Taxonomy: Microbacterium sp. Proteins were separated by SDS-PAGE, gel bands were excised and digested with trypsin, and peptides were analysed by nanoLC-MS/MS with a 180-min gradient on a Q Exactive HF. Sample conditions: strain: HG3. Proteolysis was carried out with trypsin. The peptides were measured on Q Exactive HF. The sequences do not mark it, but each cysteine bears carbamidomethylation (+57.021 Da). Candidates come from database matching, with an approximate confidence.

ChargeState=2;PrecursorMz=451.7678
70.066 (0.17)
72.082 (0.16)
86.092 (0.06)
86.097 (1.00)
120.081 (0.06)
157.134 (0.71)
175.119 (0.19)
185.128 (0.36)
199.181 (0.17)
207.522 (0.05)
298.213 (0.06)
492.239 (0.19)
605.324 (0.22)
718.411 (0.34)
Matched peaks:
86.097	imm(L/I)
157.134	a(2)
185.128	b(2)
718.411	y(5)
605.324	y(4)
175.119	y(1)
492.239	y(3)
298.213	b(3)
Sequence: ALLLMWR
Probability: 0.80
Next best: AILLMWR (0.15)
Observed mass: 901.521 Da